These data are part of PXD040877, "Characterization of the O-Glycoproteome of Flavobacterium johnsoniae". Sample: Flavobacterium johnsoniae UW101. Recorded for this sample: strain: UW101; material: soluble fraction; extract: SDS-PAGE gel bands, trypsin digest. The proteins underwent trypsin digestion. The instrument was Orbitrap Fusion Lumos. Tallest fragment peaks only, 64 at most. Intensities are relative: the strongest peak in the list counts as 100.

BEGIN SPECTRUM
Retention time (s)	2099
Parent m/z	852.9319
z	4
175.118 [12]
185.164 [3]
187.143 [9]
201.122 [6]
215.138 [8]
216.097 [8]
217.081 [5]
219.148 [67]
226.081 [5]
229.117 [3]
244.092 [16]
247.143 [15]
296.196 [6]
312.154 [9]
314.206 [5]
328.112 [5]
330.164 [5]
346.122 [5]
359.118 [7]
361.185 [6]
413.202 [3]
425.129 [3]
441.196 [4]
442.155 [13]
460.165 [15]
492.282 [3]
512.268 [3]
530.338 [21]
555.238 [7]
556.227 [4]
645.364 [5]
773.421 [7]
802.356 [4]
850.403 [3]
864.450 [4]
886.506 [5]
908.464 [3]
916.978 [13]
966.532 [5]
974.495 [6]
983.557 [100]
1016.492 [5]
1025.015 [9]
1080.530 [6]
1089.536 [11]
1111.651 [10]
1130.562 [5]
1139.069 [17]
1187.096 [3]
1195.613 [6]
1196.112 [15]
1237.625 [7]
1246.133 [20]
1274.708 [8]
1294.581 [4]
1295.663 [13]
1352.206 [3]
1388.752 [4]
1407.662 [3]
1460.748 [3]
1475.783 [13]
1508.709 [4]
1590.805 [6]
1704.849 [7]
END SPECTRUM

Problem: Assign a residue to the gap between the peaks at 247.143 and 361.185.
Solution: Taking the difference yields 114.042, in agreement with asparagine (N), residue mass 114.043.

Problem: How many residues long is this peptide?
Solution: Number of residues: 29.

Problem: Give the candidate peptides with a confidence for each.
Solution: FVNEDTIVTIVETDKNDSNYKPLQDNLKR (prob. 0.99)

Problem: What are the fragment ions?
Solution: 983.557 y8, 219.148 a2, 530.338 y4, 1246.133 y21++, 1139.069 y19++, 244.092 internal-NE, 247.143 b2, 460.165 internal-NEDT, 1196.112 y20++ 13C, 1475.783 y12, 916.978 y15++, 1295.663 y22++, 175.118 y1, 1089.536 y18++, 1111.651 y9, 1025.015 y17++, 187.143 internal-TI-CO, 312.154 internal-DTI-H2O, 215.138 internal-TI, 216.097 internal-NE-CO, 1274.708 y10, 359.118 internal-NED, 1237.625 y21-NH3++, 773.421 y6, 1704.849 b15, 296.196 internal-TIV-H2O, 1590.805 y13, 361.185 b3, 1195.613 y20++, 974.495 y16++, 1080.530 y18-H2O++, 201.122 internal-VT, 314.206 internal-TIV, 226.081 internal-NE-H2O, 966.532 y8-NH3, 346.122 internal-EDT, 886.506 y7, 328.112 internal-EDT-H2O, 1016.492 y17-NH3++, 645.364 y5, 217.081 internal-DT, 1130.562 y19-NH3++, 330.164 internal-DTI, 802.356 b7-NH3, 1388.752 y11, 492.282 y8++, 229.117 internal-VE, 908.464 y15-NH3++, 1187.096 y20-NH3++, 1352.206 y23++